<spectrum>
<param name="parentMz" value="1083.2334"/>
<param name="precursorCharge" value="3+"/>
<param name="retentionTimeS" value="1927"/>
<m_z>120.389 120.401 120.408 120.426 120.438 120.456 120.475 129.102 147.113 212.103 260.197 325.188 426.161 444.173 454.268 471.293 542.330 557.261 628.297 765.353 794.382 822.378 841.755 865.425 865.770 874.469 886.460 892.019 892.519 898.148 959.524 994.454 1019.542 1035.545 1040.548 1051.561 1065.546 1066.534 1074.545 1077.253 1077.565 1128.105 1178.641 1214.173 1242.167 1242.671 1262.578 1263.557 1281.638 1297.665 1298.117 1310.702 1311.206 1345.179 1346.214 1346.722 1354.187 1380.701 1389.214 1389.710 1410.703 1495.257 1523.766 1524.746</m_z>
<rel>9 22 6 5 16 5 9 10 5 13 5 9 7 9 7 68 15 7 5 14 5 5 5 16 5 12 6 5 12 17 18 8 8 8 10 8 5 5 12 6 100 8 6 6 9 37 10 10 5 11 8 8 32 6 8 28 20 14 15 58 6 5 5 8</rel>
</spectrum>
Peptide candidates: {"EGADAIAHGATGKGNDQVRFELAVNALAPNIK": "90%"}
Modifications: none | Calculated mass: 3246.6745 Da | Mass error: +1.2 ppm | Intensity explained: 41% | Bonds covered: 11 of 31 | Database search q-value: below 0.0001 | Protein match: Argininosuccinate synthase (argG, B2UP27) | Location: 106-137 | Taxon: Akkermansia muciniphila
Identified fragments: {"y1-H2O": 129.102, "y1": 147.113, "y2": 260.197, "internal PNI": 325.188, "b5-H2O": 426.161, "b5": 444.173, "y4-NH3": 454.268, "y4": 471.293, "y5": 542.330, "b6": 557.261, "b7": 628.297, "b8": 765.353, "a9": 794.382, "b9": 822.378, "y16++": 892.019, "b11": 994.454, "precursor-NH3+++": 1077.565, "y24++": 1242.167, "y25++": 1310.702, "b27-NH3++": 1345.179, "y26++": 1346.214, "b28-NH3++": 1380.701, "b28++": 1389.214}

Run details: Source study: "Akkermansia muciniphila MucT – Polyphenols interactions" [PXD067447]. Sample from Akkermansia muciniphila ATCC BAA-835. The sample: strain: MucT (ATCC BAA-835); material: cells; medium: basal medium; treatment: vehicle control; time: 21 h. Proteins were digested with trypsin. Acquisition details: instrument Orbitrap Exploris 480, fragmentation HCD.